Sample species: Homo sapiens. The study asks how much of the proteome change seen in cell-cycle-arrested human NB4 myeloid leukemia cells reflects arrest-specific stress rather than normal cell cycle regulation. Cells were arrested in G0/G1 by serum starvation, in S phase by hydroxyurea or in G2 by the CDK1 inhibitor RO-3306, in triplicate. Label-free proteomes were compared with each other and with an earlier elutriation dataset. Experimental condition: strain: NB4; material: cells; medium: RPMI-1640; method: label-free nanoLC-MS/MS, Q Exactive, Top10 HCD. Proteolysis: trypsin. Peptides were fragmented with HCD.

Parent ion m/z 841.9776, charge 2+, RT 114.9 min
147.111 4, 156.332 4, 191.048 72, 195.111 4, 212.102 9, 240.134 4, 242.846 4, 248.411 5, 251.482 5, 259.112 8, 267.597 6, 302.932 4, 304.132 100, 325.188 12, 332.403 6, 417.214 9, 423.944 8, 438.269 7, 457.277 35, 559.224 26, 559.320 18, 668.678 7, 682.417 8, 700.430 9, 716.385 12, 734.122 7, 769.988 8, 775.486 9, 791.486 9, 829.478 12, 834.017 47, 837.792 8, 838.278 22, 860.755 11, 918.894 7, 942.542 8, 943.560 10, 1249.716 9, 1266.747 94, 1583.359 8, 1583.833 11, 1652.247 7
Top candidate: (+43.01)-M(+15.99)LLPNILLTGTPGVGK [90%]
Monoisotopic mass: 1681.9437 Da
Taxon: Homo sapiens
Order not fixed by the main ion series: P4-L7, T9-T11, P12-G15
Marked peaks: 304.132 = b2, 1266.747 = y13, 191.048 = b1, 457.277 = y5, 325.188 = int(LPN), 829.478 = y9, 716.385 = y8, 1249.716 = y13-NH3, 212.102 = int(PN), 417.214 = b3, 438.269 = int(LLPN), 240.134 = b2-CH4SO, 147.111 = y1